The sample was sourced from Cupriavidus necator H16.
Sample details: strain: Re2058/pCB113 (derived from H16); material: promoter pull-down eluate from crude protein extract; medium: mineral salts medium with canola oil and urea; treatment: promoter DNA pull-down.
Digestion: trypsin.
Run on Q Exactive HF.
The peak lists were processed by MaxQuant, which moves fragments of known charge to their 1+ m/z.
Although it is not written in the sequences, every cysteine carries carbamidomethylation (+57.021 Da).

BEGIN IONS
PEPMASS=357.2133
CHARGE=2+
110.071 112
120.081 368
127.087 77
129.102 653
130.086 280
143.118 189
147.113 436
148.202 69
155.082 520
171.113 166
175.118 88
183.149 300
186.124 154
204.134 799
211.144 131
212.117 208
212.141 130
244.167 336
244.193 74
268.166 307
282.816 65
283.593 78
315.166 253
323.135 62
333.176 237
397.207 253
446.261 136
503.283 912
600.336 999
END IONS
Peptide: LPGLEGK (very high)
Modifications: none; Error: +0.1 ppm; Intensity explained: 81%; Observed mass: 712.412 Da; Order not shown by the fragments: none
Peak identities: y6 (600.336) | y5 (503.283) | y2 (204.134) | y1-H2O (129.102) | internal PG (155.082) | y1 (147.113) | b3 (268.166) | a2 (183.149) | y1-NH3 (130.086) | y3-H2O (315.166) | internal PGLE (397.207) | y3 (333.176) | internal GL-CO (143.118) | internal GL (171.113) | y2-H2O (186.124) | y4 (446.261) | b2 (211.144) | internal PG-CO (127.087)